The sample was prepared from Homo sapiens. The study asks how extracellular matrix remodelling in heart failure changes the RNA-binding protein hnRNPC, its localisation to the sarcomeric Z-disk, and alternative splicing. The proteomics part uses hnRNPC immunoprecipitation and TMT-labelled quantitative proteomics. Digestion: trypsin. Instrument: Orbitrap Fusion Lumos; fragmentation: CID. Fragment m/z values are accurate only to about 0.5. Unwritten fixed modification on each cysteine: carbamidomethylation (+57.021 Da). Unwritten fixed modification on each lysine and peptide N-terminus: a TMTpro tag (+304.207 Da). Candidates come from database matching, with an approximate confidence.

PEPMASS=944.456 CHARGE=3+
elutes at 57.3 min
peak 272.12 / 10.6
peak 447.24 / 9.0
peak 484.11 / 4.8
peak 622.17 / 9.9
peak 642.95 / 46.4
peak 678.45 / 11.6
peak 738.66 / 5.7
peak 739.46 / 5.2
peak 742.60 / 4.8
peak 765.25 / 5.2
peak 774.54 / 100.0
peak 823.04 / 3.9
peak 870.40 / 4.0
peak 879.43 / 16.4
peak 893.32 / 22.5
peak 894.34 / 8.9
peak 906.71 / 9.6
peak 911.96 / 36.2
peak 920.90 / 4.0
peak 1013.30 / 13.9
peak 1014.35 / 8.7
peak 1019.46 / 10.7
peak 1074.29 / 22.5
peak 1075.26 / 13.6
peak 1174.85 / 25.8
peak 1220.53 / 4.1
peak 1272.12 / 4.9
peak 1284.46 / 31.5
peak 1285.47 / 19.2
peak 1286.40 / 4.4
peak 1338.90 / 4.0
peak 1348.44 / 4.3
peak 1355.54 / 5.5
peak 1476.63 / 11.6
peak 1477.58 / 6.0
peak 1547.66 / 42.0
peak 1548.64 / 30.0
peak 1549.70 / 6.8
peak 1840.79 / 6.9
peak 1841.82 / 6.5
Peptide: VDGSNLEGGSQQAPLT[Phospho]PPNTPDPR
P(correct): 90%
Modifications: phosphorylation on T16
Elemental formula: C110[13C]7H189N32[15N]2O45P
Calculated monoisotopic mass: 2830.3459 Da
From protein: Myozenin-2 (MYOZ2, Q9NPC6)
Neutral mass: 2830.346 Da
Residues the ladder does not order: V1-E7, G8-S10, P17-T20, P21-D22, P23-R24
Marked peaks:
peak 272.12 / 10.6 (y2)
peak 447.24 / 9.0 (y8++)
peak 484.11 / 4.8 (y4)
peak 622.17 / 9.9 (unknown)
peak 642.95 / 46.4 (y11++)
peak 678.45 / 11.6 (y12++)
peak 738.66 / 5.7 (b12++)
peak 739.46 / 5.2 (unknown)
peak 742.60 / 4.8 (y13++)
peak 765.25 / 5.2 (b13-H2O++)
peak 774.54 / 100.0 (b13++)
peak 823.04 / 3.9 (b14++)
peak 870.40 / 4.0 (b15-H2O++)
peak 879.43 / 16.4 (b15++)
peak 893.32 / 22.5 (y8)
peak 894.34 / 8.9 (y8 13C)
peak 906.71 / 9.6 (y17++)
peak 911.96 / 36.2 (precursor-H3PO4+++)
peak 920.90 / 4.0 (b16-H3PO4++)
peak 1013.30 / 13.9 (unknown)
peak 1014.35 / 8.7 (unknown)
peak 1019.46 / 10.7 (b7)
peak 1074.29 / 22.5 (y9)
peak 1075.26 / 13.6 (y9 13C)
peak 1174.85 / 25.8 (b20++)
peak 1220.53 / 4.1 (b10)
peak 1272.12 / 4.9 (unknown)
peak 1284.46 / 31.5 (y11)
peak 1285.47 / 19.2 (y11 13C)
peak 1286.40 / 4.4 (unknown)
peak 1338.90 / 4.0 (unknown)
peak 1348.44 / 4.3 (b11)
peak 1355.54 / 5.5 (y12)
peak 1476.63 / 11.6 (b12)
peak 1477.58 / 6.0 (b12 13C)
peak 1547.66 / 42.0 (b13)
peak 1548.64 / 30.0 (b13 13C)
peak 1549.70 / 6.8 (unknown)
peak 1840.79 / 6.9 (b16-H3PO4)
peak 1841.82 / 6.5 (b16-H3PO4 13C)